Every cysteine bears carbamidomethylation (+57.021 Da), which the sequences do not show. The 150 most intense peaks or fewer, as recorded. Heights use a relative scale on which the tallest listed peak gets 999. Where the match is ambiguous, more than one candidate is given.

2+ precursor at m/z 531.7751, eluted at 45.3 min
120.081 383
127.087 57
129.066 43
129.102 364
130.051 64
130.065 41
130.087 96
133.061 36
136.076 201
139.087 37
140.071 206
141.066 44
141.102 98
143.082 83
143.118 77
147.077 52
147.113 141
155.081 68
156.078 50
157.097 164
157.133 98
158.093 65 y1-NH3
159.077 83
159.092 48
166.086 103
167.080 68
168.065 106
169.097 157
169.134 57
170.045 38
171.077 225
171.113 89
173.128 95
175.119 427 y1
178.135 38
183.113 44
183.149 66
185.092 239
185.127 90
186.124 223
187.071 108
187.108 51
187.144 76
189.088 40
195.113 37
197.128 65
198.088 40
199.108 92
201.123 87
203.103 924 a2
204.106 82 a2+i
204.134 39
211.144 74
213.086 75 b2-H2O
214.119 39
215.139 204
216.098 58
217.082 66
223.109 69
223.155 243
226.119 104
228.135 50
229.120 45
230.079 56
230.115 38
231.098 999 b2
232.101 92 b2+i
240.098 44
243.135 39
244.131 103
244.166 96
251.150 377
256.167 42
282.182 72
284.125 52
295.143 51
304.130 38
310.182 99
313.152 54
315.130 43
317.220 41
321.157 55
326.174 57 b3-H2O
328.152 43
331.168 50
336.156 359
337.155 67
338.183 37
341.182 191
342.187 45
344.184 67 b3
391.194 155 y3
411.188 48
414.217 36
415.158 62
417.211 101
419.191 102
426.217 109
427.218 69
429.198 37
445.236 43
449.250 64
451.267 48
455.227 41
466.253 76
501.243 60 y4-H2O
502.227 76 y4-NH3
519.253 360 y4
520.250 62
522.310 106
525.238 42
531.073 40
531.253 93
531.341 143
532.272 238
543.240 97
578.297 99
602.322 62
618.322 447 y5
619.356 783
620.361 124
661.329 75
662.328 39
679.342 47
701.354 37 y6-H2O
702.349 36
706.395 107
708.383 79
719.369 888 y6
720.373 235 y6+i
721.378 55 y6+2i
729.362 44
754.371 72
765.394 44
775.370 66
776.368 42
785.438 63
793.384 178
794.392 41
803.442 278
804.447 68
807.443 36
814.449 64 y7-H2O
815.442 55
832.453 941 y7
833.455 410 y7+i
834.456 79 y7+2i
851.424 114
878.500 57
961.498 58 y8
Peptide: TELTVQSER
Conf.: near certain
Modified residues: none; Chemical formula: C43H75N13O18; Monoisotopic mass: 1061.5353 Da; Error: +0.3 ppm; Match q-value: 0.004; Measured neutral mass: 1061.536 Da; Order taken from the database: S7-E8

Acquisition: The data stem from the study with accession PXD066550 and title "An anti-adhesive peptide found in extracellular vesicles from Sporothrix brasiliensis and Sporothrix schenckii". Source organism: Sporothrix sp. The protease here was trypsin. The instrument in this experiment was Orbitrap Exploris 480; ions were fragmented by HCD.